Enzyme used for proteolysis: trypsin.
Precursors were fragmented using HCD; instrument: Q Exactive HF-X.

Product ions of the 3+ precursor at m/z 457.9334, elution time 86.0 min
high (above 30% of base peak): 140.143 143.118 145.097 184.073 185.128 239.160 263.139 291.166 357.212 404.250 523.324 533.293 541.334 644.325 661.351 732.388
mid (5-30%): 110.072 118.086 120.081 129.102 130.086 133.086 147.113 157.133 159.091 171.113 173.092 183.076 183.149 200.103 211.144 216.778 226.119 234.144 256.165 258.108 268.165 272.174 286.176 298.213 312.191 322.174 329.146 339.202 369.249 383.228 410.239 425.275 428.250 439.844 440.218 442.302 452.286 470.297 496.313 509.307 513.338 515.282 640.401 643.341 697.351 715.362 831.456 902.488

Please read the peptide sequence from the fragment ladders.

The precursor ion (m/z 457.9334, charge 3+) has a neutral mass of 1370.778 Da.

y ladder from the C-terminus, baseline water + proton = 19.018:
y1 147.113: +128.095 = K
y2 234.144: +87.031 = S
y3 291.166: +57.022 = G
y4 404.250: +113.084 = L/I
y5 533.293: +129.043 = E
y6 661.351: +128.058 = Q
y7 732.388: +71.037 = A
y8 831.456: +99.068 = V
y9 902.488: +71.032 = A
Step from the final y ion to the whole peptide (MH+): 469.30 = a stretch of undetermined residues

b ions, from the N-terminus, starting at a proton (1.007):
b2 173.092: +172.085 = tentatively A + T, order unknown
b3 286.176: +113.084 = L/I
b4 357.212: +71.036 = A
b5 470.297: +113.085 = L/I
b6 541.334: +71.037 = A
b7 640.401: +99.067 = V

What the steps support is [172.085 Da]LALAVAQELGSK; they leave the rest open. Mass does not tell L from I, so L stands for either.

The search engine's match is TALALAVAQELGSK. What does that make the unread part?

The gap of 172.085 is TA, calculated 172.085.
Total: 1370.777 Da calculated, 1370.778 Da from the precursor.

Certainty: very high
Assignments: y1-H2O at 129.102, y1-NH3 at 130.086, internal-AV-CO at 143.118, a2 at 145.097, y1 at 147.113, internal-AL-CO at 157.133, internal-AV at 171.113, b2 at 173.092, internal-AL at 185.128, internal-AQ at 200.103, y2 at 234.144, internal-ALA at 256.165, internal-QE at 258.108, b3-H2O at 268.165, b3 at 286.176, y3 at 291.166, internal-LAL at 298.213, y6-H2O 2+ at 322.174, internal-AQE at 329.146, b4-H2O at 339.202, b4 at 357.212, internal-ALAL at 369.249, y4 at 404.250, a5 at 442.302, b5-H2O at 452.286, b5 at 470.297, a6 at 513.338, y5-H2O at 515.282, b6-H2O at 523.324, y5 at 533.293, b6 at 541.334, b7 at 640.401, y6-H2O at 643.341, y6-NH3 at 644.325, y6 at 661.351, y7-NH3 at 715.362, y7 at 732.388, y8 at 831.456, y9 at 902.488